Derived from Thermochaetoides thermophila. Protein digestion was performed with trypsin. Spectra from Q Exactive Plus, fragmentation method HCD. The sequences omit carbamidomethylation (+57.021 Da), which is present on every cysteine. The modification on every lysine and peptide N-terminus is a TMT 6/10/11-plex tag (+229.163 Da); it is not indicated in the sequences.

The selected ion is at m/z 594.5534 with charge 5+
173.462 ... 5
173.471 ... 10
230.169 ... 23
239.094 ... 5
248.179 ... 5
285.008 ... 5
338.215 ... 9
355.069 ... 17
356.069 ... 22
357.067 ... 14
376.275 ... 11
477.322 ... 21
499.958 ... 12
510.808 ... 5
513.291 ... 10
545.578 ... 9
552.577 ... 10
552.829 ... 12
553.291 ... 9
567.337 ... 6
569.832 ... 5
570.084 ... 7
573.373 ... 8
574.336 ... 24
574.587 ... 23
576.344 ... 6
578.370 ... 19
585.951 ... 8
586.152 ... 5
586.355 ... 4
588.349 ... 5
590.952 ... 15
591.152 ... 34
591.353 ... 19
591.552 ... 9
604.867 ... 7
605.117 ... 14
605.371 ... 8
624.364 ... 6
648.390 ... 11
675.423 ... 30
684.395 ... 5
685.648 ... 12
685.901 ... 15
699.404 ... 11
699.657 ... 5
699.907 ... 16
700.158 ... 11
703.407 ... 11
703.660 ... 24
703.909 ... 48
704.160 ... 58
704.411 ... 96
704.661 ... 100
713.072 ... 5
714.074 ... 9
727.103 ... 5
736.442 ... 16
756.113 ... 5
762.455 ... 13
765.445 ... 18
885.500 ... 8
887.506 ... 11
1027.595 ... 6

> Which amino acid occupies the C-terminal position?
Residue: lysine (K).

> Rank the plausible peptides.
HADKDKDSKPPASPTTK
P(correct): 99%
Also possible: none found

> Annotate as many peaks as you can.
tag ion at 230.169, y4 2+ at 338.215, y1 at 376.275, y2 at 477.322, b7 3+ at 499.958, b5 2+ at 513.291, b3 at 553.291, y3 at 578.370, precursor-H2O 5+ at 590.952, precursor-NH3 5+ at 591.152, precursor-NH3 5+ M+1 at 591.353, precursor-NH3 5+ M+2 at 591.552, y4 at 675.423, y10 2+ at 736.442, y5 at 762.455, b13 3+ at 765.445, y8 at 1027.595

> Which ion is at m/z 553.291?
m/z 553.291 is labelled b3, which refers to the first 3 residues (HAD), charge 1+.